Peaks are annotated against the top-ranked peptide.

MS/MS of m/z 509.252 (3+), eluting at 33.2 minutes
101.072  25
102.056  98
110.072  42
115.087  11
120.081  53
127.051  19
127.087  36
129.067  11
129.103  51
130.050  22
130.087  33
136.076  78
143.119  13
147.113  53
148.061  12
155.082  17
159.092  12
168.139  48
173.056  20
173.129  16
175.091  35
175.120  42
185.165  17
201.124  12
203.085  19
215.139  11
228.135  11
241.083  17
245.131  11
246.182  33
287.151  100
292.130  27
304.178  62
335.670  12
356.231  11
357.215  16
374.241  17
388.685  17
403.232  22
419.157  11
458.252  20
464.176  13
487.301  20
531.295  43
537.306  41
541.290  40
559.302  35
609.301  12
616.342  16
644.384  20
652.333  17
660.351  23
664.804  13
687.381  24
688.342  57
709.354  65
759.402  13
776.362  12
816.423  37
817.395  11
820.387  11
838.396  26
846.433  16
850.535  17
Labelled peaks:
imm(Q)	101.072
imm(E)	102.056
imm(F)	120.081
int. PG-CO	127.087
y(1)-H2O	129.103
y(1)-NH3	130.087
imm(Y)	136.076
y(1)	147.113
int. PG	155.082
int. GD	173.056
int. QV	228.135
y(2)	246.182
b(2)-NH3	287.151
int. YQ	292.130
b(2)	304.178
b(6)-H2O++	335.670
y(3)-H2O	356.231
y(3)-NH3	357.215
y(3)	374.241
b(4)	458.252
int. GDYQ	464.176
y(4)	537.306
b(5)-H2O	541.290
b(5)	559.302
y(5)	652.333
a(6)	660.351
b(6)	688.342
y(6)	709.354
b(7)	817.395
y(7)-H2O	820.387
y(7)	838.396
Likeliest peptide: FRPGTEEGDYQVK (confident, 99%)
Modified residues: none; Chemical formula: C67H100N18O23; Matched intensity: 63%; Cleavages seen: 10 of 12
Likely co-fragmented peptide: AMEAEAAGLR (2+), giving y(1) 175.120, b(2) 203.085, y(5) 487.301, y(6) 616.342, y(7) 687.381, y(8) 816.423

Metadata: Peptides were produced with trypsin as the protease. Which instrument and fragmentation? Q Exactive and HCD.